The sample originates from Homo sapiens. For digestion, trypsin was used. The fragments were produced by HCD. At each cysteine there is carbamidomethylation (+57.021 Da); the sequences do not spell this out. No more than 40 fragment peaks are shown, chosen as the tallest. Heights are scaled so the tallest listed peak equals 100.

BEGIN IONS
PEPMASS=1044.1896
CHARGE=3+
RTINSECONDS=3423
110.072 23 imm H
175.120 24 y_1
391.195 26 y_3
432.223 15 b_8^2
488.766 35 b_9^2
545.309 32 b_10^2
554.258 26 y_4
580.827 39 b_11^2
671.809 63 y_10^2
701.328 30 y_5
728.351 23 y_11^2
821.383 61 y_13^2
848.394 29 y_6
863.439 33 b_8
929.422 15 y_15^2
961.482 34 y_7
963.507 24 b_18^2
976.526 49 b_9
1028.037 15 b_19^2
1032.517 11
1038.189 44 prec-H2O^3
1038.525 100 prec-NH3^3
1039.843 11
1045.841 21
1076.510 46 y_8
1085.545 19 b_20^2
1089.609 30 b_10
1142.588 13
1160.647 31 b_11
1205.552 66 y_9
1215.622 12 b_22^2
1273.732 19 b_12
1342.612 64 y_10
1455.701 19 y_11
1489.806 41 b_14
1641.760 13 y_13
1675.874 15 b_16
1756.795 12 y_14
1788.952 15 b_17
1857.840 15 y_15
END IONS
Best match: QGYRTASVIIALTDGELHEDLFFYSER (confidence 0.99)
Chemical formula: C141H212N36O45; Calculated mass: 3129.5407 Da; Error: +2.0 ppm; Explained intensity: 95%; Bond coverage: 17 of 26; From protein: Anthrax toxin receptor 1 (ANTXR1, Q9H6X2); Position in protein: 137-163; Taxon: Homo sapiens